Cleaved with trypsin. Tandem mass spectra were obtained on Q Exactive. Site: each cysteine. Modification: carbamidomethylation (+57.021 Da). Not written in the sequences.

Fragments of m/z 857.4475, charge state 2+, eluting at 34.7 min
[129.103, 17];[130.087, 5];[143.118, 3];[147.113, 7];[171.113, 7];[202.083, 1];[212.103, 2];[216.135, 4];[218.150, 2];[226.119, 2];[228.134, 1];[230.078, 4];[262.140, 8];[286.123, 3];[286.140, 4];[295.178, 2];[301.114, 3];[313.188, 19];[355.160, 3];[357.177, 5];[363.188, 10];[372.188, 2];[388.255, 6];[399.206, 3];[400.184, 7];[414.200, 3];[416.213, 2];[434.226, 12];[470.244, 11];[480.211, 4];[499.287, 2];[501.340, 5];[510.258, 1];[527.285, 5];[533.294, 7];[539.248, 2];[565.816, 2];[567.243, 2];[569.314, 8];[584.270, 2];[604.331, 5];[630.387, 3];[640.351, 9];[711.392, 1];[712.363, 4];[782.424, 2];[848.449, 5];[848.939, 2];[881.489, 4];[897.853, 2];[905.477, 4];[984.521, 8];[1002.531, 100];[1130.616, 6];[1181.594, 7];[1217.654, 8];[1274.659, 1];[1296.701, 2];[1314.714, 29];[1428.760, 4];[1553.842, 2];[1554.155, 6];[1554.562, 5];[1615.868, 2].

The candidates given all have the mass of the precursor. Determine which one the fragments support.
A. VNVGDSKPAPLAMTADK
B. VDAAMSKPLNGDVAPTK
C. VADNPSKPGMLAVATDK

Result: C, VADNPSKPGMLAVATDK. The b and y ions that match come to 5 for A, 4 for B and 20 for C.

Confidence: 0.99
Identified fragments: 1002.53 y10, 1314.71 y13, 313.19 internal PSK, 129.10 y1-H2O, 434.23 y4, 470.24 internal PGMLA, 363.19 y3, 1217.65 y12, 262.14 y2, 569.31 internal PGMLAV, 984.52 y10-H2O, 1181.59 b12, 400.18 b4, 533.29 y5, 147.11 y1, 171.11 b2, 1130.62 y11, 130.09 y1-NH3, 604.33 y6, 848.45 y8, 286.14 b3, 230.08 internal DN, 1428.76 y14, 480.21 b5-NH3, 712.36 b7, 905.48 y9, 216.14 internal SK, 143.12 a2, 301.11 internal ADN, 399.21 internal PGML, 286.12 internal PGM, 567.24 b6-NH3, 416.21 y4-H2O, 848.94 prec-NH3++, 584.27 b6, 1296.70 y13-H2O, 295.18 internal PSK-H2O, 565.82 y11++, 212.10 internal NP, 372.19 a4, 202.08 internal DN-CO